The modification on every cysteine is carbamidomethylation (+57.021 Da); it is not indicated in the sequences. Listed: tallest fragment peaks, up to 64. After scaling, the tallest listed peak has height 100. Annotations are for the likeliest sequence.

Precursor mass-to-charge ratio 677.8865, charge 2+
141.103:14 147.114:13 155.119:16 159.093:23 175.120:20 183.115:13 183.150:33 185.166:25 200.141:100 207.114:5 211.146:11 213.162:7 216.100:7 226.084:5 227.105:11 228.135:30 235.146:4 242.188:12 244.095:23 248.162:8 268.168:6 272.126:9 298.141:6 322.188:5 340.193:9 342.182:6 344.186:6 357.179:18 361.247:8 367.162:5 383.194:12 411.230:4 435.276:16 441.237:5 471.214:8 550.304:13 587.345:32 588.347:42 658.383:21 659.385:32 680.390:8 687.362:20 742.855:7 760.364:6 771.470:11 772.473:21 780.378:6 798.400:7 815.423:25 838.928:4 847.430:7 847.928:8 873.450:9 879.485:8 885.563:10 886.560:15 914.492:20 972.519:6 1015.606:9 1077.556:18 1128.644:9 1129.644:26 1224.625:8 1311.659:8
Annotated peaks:
- 147.114: y1
- 200.141: a2
- 228.135: b2
- 248.162: y2
- 298.141: int. APE
- 342.182: b3
- 344.186: int. ELT
- 357.179: int. INE
- 361.247: y3
- 411.230: int. IAPE
- 441.237: int. PELT
- 587.345: y5
- 658.383: y6
- 771.470: y7
Assignment: NINELIAPELTK (secure)
Modified residues: none | Formula: C60H103N15O20 | Order taken from the database: N1-I2, E4-L5, P8-E9

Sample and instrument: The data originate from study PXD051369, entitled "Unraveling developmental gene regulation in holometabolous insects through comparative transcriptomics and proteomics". The sample analysed here came from Bombyx mori. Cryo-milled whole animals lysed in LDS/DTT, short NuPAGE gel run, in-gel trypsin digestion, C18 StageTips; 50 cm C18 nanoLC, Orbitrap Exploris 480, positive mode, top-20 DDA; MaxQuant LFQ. Proteins were digested with trypsin. These are HCD spectra acquired on Orbitrap Exploris 480.